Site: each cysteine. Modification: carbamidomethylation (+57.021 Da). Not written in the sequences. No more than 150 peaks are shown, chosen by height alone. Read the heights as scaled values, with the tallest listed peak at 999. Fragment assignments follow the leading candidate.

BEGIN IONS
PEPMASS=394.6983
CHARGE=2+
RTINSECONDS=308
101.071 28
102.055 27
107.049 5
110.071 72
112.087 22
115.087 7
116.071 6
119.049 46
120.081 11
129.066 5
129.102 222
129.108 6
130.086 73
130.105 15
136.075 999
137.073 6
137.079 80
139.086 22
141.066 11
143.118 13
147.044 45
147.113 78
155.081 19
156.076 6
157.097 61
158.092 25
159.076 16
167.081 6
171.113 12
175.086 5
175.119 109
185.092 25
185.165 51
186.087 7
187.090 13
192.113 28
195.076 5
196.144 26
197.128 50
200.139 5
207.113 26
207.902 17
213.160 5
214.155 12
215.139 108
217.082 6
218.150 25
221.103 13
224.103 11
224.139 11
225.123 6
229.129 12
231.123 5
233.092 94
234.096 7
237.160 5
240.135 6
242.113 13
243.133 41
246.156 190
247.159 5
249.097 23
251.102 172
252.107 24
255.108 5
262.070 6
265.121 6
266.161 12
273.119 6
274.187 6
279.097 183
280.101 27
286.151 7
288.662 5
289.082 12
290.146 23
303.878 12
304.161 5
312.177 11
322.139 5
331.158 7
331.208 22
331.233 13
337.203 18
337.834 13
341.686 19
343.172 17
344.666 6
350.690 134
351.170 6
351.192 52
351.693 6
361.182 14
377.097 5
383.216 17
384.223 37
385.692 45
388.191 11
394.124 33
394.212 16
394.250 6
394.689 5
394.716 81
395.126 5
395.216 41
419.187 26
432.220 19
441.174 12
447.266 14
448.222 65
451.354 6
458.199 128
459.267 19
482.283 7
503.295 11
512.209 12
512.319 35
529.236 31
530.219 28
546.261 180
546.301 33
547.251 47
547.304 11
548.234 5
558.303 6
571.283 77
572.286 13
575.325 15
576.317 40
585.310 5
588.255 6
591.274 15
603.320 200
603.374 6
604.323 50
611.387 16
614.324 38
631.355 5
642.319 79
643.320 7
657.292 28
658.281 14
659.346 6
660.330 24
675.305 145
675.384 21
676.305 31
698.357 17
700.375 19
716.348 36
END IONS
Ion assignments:
m/z 102.055: imm(E)
m/z 112.087: imm(R-NH3)
m/z 158.092: y1-NH3
m/z 175.119: y1
m/z 215.139: a2
m/z 225.123: b2-H2O
m/z 229.129: y2-NH3
m/z 243.133: b2
m/z 246.156: y2
m/z 247.159: y2 13C
m/z 265.121: y5-NH3++
m/z 343.172: y3-H2O
m/z 361.182: y3
m/z 385.692: precursor-H2O++
m/z 432.220: y4
m/z 529.236: y5-NH3
m/z 546.261: y5
m/z 657.292: y6-H2O
m/z 658.281: y6-NH3
m/z 675.305: y6
m/z 676.305: y6 13C
Peptide matches:
1) IENADAR - 99%
Mods: none
Chemical formula: C31H53N11O13
Calculated monoisotopic mass: 787.3824 Da
Backbone bonds with an ion: 6 of 6
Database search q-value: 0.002
Source protein: Laminin subunit alpha-2 (LAMA2, P24043)
Location: 2002-2008
Precursor neutral mass: 787.382 Da
Order taken from the database: none

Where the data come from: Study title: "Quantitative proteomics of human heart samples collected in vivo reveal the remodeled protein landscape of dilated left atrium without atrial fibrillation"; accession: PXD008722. The biological material was derived from Homo sapiens. Sample details: material: right atrium biopsy; clinical group: mitral valve regurgitation; fraction: 2. Proteins were proteolysed with trypsin. Which instrument and fragmentation? Q Exactive and HCD.